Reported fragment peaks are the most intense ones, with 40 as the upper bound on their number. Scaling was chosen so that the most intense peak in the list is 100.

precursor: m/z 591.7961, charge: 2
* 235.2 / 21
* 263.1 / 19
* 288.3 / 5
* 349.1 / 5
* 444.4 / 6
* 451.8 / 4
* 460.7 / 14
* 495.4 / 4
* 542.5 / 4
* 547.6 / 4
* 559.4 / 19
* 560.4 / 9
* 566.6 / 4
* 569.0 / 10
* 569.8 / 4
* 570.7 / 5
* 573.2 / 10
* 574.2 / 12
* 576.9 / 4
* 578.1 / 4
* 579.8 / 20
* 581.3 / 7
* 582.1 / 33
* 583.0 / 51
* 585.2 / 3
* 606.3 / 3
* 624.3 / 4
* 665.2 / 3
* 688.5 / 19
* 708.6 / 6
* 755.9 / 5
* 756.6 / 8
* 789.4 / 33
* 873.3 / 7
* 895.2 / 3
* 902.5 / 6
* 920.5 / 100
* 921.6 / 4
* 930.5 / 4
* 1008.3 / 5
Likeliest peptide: YVMTEDGVIR (prob. 99%)
Theoretical neutral mass: 1181.5751 Da; Error: +2.2 ppm; Measured neutral mass: 1181.578 Da; Residues the ladder does not order: Y1-V2, G7-V8, I9-R10
Matched peaks: a_2 (235.2); b_2 (263.1); y_2 (288.3); y_4 (444.4); y_8²⁺ (460.7); b_4 (495.4); y_5 (559.4); y_5+i (560.4); p-H2O²⁺ (583.0); b_5-H2O (606.3); b_5 (624.3); y_6 (688.5); y_7 (789.4); y_8-H2O (902.5); y_8 (920.5); y_8+i (921.6)

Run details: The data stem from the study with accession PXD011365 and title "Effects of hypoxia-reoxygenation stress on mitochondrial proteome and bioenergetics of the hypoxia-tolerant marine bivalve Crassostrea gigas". Sample source (organism): Magallana gigas. Sample details: material: gill mitochondria. Enzyme: trypsin. The experiment used CID for fragmentation. Low-resolution MS/MS; allow 0.5 m/z on fragment masses.